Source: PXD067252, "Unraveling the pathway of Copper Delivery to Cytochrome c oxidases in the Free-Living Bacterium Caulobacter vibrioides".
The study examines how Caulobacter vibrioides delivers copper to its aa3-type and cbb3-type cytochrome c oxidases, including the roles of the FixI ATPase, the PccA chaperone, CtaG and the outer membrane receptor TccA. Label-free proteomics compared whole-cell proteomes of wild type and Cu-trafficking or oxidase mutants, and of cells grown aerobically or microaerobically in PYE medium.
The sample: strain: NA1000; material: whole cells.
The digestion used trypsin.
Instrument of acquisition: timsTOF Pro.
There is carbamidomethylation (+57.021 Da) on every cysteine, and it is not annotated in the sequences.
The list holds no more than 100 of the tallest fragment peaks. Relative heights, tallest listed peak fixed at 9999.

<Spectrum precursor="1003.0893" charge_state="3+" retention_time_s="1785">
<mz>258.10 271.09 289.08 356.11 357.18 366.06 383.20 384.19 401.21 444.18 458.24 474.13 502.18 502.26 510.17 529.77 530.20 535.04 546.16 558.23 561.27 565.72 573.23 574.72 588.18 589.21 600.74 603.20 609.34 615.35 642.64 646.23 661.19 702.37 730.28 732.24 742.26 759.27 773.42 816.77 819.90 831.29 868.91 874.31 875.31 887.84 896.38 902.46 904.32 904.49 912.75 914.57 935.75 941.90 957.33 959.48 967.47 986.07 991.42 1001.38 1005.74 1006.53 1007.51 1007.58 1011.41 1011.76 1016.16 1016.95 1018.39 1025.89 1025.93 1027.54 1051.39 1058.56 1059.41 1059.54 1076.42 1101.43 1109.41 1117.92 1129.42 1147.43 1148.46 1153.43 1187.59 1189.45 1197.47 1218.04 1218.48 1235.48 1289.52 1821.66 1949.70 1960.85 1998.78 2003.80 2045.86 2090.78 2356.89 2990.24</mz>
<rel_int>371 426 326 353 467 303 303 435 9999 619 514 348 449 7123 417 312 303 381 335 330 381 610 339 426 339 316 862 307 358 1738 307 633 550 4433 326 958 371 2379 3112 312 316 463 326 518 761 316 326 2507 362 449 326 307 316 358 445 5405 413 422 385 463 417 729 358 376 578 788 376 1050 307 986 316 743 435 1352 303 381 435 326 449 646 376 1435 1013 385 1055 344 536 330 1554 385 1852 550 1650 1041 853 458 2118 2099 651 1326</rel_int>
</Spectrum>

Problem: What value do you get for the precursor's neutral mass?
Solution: Neutral mass = 3 × (m/z − 1.00728) = 3006.246 Da.

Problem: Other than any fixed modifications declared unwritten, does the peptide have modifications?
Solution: None.

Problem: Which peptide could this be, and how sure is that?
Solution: AADGEEGEDTATAADDGDEEVGEASLTPER - 99%

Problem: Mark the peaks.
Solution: 401.21 -> y3, 502.26 -> y4, 615.35 -> y5, 702.37 -> y6, 773.42 -> y7, 902.46 -> y8, 959.48 -> y9, 1058.56 -> y10, 529.77 -> y10 2+, 1187.59 -> y11, 1016.95 -> y20 2+, 1218.04 -> y24 2+, 258.10 -> b3, 444.18 -> b5, 759.27 -> b8, 874.31 -> b9, 1147.43 -> b12, 1218.48 -> b13, 1289.52 -> b14, 1949.70 -> b20, 383.20 -> y3-H2O, 384.19 -> y3-NH3, 957.33 -> b10-H2O, 1129.42 -> b12-H2O, 357.18 -> int. VGEA